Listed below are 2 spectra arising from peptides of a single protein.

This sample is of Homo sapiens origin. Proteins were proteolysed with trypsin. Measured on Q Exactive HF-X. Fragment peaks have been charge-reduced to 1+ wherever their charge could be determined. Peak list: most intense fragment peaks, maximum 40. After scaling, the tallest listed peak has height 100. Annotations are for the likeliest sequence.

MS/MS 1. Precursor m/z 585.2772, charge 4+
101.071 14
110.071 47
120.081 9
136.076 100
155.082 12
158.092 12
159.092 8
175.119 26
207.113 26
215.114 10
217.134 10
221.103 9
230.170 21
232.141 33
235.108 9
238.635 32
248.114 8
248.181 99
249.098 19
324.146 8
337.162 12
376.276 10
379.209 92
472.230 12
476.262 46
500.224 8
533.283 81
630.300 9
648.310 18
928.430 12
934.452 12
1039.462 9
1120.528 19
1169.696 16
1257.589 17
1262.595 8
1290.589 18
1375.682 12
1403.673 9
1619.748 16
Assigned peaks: 136.076 [immonium Y], 379.209 [y3], 533.283 [y5], 110.071 [immonium H], 476.262 [y4], 232.141 [y2], 238.635 [y4^2+], 175.119 [y1], 230.170 [tag ion], 648.310 [y6], 1290.589 [b8], 1619.748 [b11], 101.071 [immonium Q], 1375.682 [a9], 155.082 [int GP], 337.162 [int AQH], 158.092 [y1-NH3], 215.114 [y2-NH3], 630.300 [y6-H2O], 120.081 [immonium F], 1403.673 [b9], 324.146 [int HW], 159.092 [immonium W], 1262.595 [a8]
What it could be:
1. (+229.16)-YAQHWC(+57.02)SQLTDADGPFGR, 99%

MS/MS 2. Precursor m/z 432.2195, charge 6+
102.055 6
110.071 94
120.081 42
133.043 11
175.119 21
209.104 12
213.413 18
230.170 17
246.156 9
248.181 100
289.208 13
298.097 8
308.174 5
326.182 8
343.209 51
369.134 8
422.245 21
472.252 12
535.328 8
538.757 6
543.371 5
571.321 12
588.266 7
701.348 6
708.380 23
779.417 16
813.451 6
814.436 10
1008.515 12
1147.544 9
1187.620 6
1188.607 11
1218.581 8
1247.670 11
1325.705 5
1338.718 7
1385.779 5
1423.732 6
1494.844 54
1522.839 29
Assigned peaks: 110.071 [immonium H], 343.209 [y3], 120.081 [immonium F], 708.380 [y6], 175.119 [y1], 230.170 [tag ion], 779.417 [y7], 1008.515 [b7-NH3], 472.252 [y4], 571.321 [y5], 209.104 [int HA], 133.043 [immonium C(cam)], 814.436 [b5-NH3], 1147.544 [y10], 246.156 [y2], 1218.581 [y11], 326.182 [y3-NH3], 298.097 [int C(+57.02)H], 369.134 [int AC(+57.02)H], 588.266 [b3-NH3], 102.055 [immonium E], 701.348 [b4-NH3], 813.451 [b5-H2O], 538.757 [y9^2+], 1423.732 [b11-H2O], 308.174 [int LHG]
What it could be:
1. (+229.16)-QC(+57.02)SILHGPTFAAC(+57.02)HAHVEPAR, 99%

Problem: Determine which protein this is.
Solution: Mucin-5AC (MUC5AC, P98088).